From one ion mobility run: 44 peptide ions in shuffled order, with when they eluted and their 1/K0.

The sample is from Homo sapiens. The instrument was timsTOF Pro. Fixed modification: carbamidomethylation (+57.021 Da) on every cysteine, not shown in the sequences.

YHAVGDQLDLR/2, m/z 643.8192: 37.5 min, 1/K0 0.969
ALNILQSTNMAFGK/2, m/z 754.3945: 72.3 min, 1/K0 1.035
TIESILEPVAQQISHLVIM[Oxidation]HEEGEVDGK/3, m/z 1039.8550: 102.3 min, 1/K0 1.121
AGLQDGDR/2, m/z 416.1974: 7.0 min, 1/K0 0.765
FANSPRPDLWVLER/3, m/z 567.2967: 65.2 min, 1/K0 0.807
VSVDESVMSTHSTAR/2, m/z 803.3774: 33.7 min, 1/K0 1.059
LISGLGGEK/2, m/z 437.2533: 22.7 min, 1/K0 0.781
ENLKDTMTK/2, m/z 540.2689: 18.4 min, 1/K0 0.860
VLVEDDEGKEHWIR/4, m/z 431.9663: 40.5 min, 1/K0 0.770
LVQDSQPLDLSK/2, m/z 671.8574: 44.7 min, 1/K0 0.965
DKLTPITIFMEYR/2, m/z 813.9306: 83.6 min, 1/K0 1.063
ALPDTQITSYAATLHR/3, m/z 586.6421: 58.1 min, 1/K0 0.862
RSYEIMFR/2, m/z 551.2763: 39.7 min, 1/K0 0.894
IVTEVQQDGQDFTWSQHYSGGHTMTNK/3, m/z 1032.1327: 49.5 min, 1/K0 1.104
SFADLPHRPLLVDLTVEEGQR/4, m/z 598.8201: 72.2 min, 1/K0 0.895
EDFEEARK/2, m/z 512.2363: 14.6 min, 1/K0 0.835
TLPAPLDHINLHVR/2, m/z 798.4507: 60.2 min, 1/K0 1.082
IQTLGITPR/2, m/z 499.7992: 55.1 min, 1/K0 0.855
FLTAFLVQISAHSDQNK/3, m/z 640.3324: 76.3 min, 1/K0 0.907
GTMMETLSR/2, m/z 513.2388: 37.1 min, 1/K0 0.837
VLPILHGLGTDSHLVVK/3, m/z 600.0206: 64.3 min, 1/K0 0.895
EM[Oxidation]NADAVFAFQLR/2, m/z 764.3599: 72.0 min, 1/K0 1.030
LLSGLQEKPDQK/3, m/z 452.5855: 30.0 min, 1/K0 0.797
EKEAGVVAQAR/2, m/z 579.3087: 15.4 min, 1/K0 0.883
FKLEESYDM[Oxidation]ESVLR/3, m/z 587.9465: 53.8 min, 1/K0 0.835
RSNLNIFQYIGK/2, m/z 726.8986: 64.5 min, 1/K0 1.014
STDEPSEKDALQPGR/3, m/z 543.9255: 26.4 min, 1/K0 0.822
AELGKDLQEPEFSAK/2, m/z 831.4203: 45.7 min, 1/K0 1.079
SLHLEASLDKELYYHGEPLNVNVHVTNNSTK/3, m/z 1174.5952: 63.5 min, 1/K0 1.219
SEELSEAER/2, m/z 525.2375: 20.8 min, 1/K0 0.845
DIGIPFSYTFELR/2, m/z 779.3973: 96.6 min, 1/K0 1.046
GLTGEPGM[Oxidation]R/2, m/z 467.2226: 22.3 min, 1/K0 0.796
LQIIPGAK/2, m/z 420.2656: 51.2 min, 1/K0 0.790
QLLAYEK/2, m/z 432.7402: 32.7 min, 1/K0 0.807
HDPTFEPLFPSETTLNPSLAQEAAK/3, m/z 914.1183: 78.8 min, 1/K0 1.000
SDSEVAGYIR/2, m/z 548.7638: 36.9 min, 1/K0 0.855
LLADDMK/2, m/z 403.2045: 31.2 min, 1/K0 0.762
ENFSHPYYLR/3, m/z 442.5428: 38.5 min, 1/K0 0.777
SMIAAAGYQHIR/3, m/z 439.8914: 36.3 min, 1/K0 0.785
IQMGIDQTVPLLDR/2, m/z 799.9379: 75.2 min, 1/K0 1.062
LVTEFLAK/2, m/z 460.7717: 50.8 min, 1/K0 0.815
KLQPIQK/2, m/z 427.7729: 7.3 min, 1/K0 0.773
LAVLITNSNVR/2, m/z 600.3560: 49.6 min, 1/K0 0.918
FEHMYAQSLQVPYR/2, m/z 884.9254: 53.2 min, 1/K0 1.094